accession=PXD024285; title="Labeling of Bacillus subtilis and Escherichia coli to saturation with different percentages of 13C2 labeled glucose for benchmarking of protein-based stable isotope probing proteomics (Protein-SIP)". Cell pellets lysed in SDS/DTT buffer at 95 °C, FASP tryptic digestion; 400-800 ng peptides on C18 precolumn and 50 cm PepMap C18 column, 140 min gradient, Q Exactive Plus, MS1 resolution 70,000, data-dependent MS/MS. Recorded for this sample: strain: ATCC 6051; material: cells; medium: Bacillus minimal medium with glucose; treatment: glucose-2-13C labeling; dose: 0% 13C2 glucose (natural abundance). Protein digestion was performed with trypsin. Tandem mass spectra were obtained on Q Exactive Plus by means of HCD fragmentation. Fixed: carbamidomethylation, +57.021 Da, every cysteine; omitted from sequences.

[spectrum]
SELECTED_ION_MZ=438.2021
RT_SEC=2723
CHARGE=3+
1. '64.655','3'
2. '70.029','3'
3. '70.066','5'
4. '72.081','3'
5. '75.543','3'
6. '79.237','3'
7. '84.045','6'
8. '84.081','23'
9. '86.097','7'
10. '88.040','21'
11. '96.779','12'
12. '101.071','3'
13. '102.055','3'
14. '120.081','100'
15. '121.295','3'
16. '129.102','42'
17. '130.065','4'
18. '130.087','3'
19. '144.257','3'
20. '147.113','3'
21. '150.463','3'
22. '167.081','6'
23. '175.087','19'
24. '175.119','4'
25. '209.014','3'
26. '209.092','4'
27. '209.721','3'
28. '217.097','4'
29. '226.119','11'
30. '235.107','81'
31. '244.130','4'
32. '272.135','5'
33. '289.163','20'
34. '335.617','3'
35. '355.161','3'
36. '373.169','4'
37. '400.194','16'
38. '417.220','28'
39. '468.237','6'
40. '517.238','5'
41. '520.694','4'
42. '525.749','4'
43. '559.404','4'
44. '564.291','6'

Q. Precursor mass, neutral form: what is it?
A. Computed: 1311.584 Da. Method: (m/z − 1.00728) × 3.

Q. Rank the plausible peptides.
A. DFDKENFQNR
Match confidence: very high, 99%

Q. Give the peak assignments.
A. 175.119 (y1) | 289.163 (y2) | 417.220 (y3) | 564.291 (y4) | 468.237 (y7²⁺) | 525.749 (y8²⁺) | 272.135 (y2-NH3) | 400.194 (y3-NH3) | 517.238 (y8-NH3²⁺) | 88.040 (a1) | 235.107 (a2) | 244.130 (int. DK) | 355.161 (int. DKE-H2O) | 373.169 (int. DKE) | 84.045 (immonium E-H2O) | 84.081 (immonium K-NH3) | 101.071 (immonium Q) | 102.055 (immonium E) | 120.081 (immonium F)

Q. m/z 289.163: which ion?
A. Peak m/z 289.163 -> y2: the last 2 residues (NR), charge 1+.

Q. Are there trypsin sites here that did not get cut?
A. 1 in total, after K4.

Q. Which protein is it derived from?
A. Peptidase T (pepT, P55179, Bacillus subtilis), residues 284 to 293.

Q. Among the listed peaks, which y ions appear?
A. y1, y2, y3, y4, y7 and y8.